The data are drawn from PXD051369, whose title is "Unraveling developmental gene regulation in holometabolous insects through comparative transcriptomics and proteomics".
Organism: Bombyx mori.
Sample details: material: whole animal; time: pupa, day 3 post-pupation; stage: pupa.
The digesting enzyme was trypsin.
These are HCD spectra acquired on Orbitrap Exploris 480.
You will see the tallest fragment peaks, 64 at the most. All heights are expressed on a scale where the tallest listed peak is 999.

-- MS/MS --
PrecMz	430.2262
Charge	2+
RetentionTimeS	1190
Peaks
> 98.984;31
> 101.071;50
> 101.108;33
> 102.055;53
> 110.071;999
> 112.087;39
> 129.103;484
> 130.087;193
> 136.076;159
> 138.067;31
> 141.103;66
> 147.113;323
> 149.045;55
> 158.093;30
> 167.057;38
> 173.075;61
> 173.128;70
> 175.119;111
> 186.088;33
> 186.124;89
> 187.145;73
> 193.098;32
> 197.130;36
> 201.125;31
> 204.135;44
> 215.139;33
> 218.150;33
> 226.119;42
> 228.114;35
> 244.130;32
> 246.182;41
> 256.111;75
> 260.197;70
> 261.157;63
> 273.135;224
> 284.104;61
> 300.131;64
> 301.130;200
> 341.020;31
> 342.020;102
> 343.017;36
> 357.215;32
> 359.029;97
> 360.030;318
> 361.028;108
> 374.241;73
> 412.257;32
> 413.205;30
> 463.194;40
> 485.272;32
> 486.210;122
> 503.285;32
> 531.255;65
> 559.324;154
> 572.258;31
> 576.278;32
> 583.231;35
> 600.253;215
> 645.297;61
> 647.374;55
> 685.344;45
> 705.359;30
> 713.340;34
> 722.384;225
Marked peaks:
ion	m/z
y1+ +K	147.11
y2+ +L	260.20
y3+ +N	374.24
y5+ +GQ	559.32
y6+ +Y	722.38
b2+ +HY	301.13
b4+ +GQ	486.21
b5+ +N	600.25
b6+ +L	713.34
y1-H2O+	129.10
y1-NH3+	130.09
y3-NH3+	357.22
y4-NH3+	485.27
y6-NH3+	705.36
b5-NH3+	583.23
a2+	273.14
a5+	572.26
a6+	685.34
GQ-CO internal	158.09
GQ internal	186.09
GQN internal	300.13
YGQN internal	463.19
immonium Q	101.07
immonium K	101.11
immonium H	110.07
immonium Y	136.08
Likeliest peptide: HYGQNLK
Certainty: confident, 99%
Other contenders: none
Precursor error: +3.5 ppm; Explained intensity: 63%; Bond coverage: 5 of 6; Precursor neutral mass: 858.438 Da